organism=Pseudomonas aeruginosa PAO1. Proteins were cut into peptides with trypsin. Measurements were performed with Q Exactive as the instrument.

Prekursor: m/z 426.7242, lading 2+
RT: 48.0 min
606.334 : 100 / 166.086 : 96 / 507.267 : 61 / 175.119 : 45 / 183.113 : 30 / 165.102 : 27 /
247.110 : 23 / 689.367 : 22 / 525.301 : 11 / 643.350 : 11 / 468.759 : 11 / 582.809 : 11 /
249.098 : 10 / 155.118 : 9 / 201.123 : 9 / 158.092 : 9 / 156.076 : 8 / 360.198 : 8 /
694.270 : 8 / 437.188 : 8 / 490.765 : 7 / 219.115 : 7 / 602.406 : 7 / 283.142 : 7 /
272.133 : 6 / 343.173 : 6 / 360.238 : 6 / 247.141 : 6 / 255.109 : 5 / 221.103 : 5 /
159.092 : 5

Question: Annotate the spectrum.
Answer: 606.33: y5, 507.27: y4, 175.12: y1, 183.11: b2-64, 247.11: b2, 689.37: y6-64, 158.09: y1-17, 360.20: y3, 219.12: a2, 272.13: y2-17, 343.17: y3-17

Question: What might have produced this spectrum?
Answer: VM[Oxidation]VFANR - confident, 99%

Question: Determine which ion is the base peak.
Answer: Peak at m/z 606.334, assigned y5: the last 5 residues (VFANR), charge 1+.

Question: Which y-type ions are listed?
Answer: y1, y3, y4 and y5.

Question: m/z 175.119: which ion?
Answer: m/z 175.119 is due to y1, that is, the last residue (R), charge 1+.